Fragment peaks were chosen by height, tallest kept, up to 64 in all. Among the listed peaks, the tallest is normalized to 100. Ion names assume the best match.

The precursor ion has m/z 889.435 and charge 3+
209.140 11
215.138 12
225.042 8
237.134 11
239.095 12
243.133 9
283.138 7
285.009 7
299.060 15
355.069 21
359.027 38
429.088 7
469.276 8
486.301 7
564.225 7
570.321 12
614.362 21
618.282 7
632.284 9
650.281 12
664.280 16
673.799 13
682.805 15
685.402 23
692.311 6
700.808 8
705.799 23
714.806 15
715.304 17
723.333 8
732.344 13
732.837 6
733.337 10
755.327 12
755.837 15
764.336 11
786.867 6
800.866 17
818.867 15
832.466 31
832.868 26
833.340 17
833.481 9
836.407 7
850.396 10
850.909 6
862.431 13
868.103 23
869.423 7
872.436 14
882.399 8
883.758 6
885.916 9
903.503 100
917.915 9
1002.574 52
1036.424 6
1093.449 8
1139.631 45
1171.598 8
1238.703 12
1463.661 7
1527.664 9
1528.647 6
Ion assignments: y4 486.30; y6 +GA 614.36; y7 +A 685.40; y8 +F 832.47; y9 +A 903.50; y10 +V 1002.57; y11 +H 1139.63; y11²⁺ 570.32; y12 +V 1238.70; b4 564.23; b8 1036.42; b9 +G 1093.45; b11²⁺ +PH 664.28; b12²⁺ +T 714.81; b13 +V 1527.66; b13²⁺ 764.34; b14²⁺ +H 832.87; b15²⁺ +V 882.40; b16²⁺ +A 917.92; y4-NH3 469.28; b12-H2O²⁺ 705.80; b13-H2O²⁺ 755.33; b13-NH3²⁺ 755.84; p-CH4SO³⁺ 868.10; p-NH3³⁺ 883.76; VH-CO internal 209.14; IT internal 215.14; VH internal 237.13; b12²⁺ 13C 715.30
Likeliest peptide: C(+39.99)TYRPVM(+15.99)EGPHTVHVAFAGAPITR (likely)
Neutral mass: 2665.283 Da

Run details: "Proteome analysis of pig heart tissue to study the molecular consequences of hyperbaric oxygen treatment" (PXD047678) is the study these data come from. Organism of origin: Sus scrofa domesticus. Sample details: material: heart tissue (left ventricle); treatment: control (normobaric ventilation); extract: Triton X-100 soluble supernatant. For digestion, trypsin was used. Fragment spectra were generated by HCD and measured on Q Exactive.